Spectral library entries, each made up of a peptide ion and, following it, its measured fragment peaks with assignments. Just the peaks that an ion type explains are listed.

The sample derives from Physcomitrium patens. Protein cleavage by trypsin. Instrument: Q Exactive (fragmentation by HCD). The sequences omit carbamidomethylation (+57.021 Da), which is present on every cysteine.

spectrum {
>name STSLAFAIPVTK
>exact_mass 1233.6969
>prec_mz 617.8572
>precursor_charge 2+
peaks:
m/z: 444.283; rel_int: 1000; id: y4
m/z: 258.107; rel_int: 558; id: b3-H2O
m/z: 775.470; rel_int: 259; id: y7
m/z: 120.081; rel_int: 257; id: immonium F
m/z: 371.191; rel_int: 232; id: b4-H2O
m/z: 201.123; rel_int: 220; id: internal-SL
m/z: 189.086; rel_int: 219; id: b2
m/z: 846.506; rel_int: 213; id: y8
m/z: 272.160; rel_int: 207; id: internal-SLA
m/z: 173.128; rel_int: 203; id: internal-SL-CO
m/z: 254.151; rel_int: 147; id: internal-SLA-H2O
m/z: 171.076; rel_int: 140; id: b2-H2O
m/z: 248.162; rel_int: 140; id: y2
m/z: 628.408; rel_int: 138; id: y6
m/z: 161.092; rel_int: 112; id: a2
}
Estimated confidence: 99%

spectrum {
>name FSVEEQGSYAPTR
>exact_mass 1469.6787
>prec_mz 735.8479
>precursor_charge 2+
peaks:
m/z: 373.219; rel_int: 1000; id: y3
m/z: 751.381; rel_int: 988; id: y7
m/z: 1137.513; rel_int: 861; id: y10
m/z: 1008.479; rel_int: 856; id: y9
m/z: 444.258; rel_int: 699; id: y4
m/z: 235.109; rel_int: 688; id: b2
m/z: 120.081; rel_int: 639; id: immonium F
m/z: 175.120; rel_int: 488; id: y1
}
Estimated confidence: 99%

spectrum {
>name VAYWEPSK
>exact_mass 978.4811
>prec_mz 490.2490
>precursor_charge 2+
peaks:
m/z: 331.197; rel_int: 1000; id: y3
m/z: 136.076; rel_int: 681; id: immonium Y
m/z: 143.118; rel_int: 666; id: a2
m/z: 809.384; rel_int: 414; id: y6
m/z: 171.113; rel_int: 365; id: b2
m/z: 102.055; rel_int: 329; id: immonium E
m/z: 880.418; rel_int: 264; id: y7
m/z: 442.229; rel_int: 210; id: y4-H2O
m/z: 129.102; rel_int: 185; id: y1-H2O
m/z: 646.319; rel_int: 180; id: y5
m/z: 147.113; rel_int: 150; id: y1
m/z: 159.092; rel_int: 144; id: immonium W
}
Estimated confidence: 99%

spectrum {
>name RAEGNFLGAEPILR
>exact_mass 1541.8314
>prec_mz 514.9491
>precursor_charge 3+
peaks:
m/z: 755.443; rel_int: 1000; id: y7
m/z: 120.081; rel_int: 938; id: immonium F
m/z: 498.340; rel_int: 815; id: y4
m/z: 675.321; rel_int: 682; id: b6
m/z: 528.251; rel_int: 578; id: b5
m/z: 329.198; rel_int: 459; id: a3
m/z: 647.324; rel_int: 406; id: a6
m/z: 175.120; rel_int: 317; id: y1
m/z: 698.417; rel_int: 123; id: y6
m/z: 101.071; rel_int: 120; id: internal-GA-CO
m/z: 171.112; rel_int: 119; id: internal-LG
m/z: 129.066; rel_int: 114; id: internal-GA
m/z: 249.673; rel_int: 108; id: y4++
m/z: 760.410; rel_int: 105; id: a7
m/z: 102.055; rel_int: 104; id: immonium E
m/z: 788.402; rel_int: 98; id: b7
m/z: 143.117; rel_int: 98; id: internal-LG-CO
m/z: 627.384; rel_int: 96; id: y5
m/z: 183.149; rel_int: 91; id: internal-PI-CO
m/z: 916.457; rel_int: 78; id: b9
m/z: 845.422; rel_int: 73; id: b8
m/z: 201.088; rel_int: 71; id: internal-AE
m/z: 211.143; rel_int: 68; id: internal-PI
m/z: 357.184; rel_int: 67; id: b3
}
Estimated confidence: 99%

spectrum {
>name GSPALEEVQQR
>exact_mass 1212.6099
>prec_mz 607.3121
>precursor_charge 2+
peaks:
m/z: 788.395; rel_int: 1000; id: y6
m/z: 901.483; rel_int: 963; id: y7
m/z: 535.286; rel_int: 868; id: y9++
m/z: 659.344; rel_int: 662; id: y5
m/z: 972.508; rel_int: 370; id: y8
m/z: 530.307; rel_int: 336; id: y4
m/z: 282.182; rel_int: 259; id: internal-PAL
}
Estimated confidence: 99%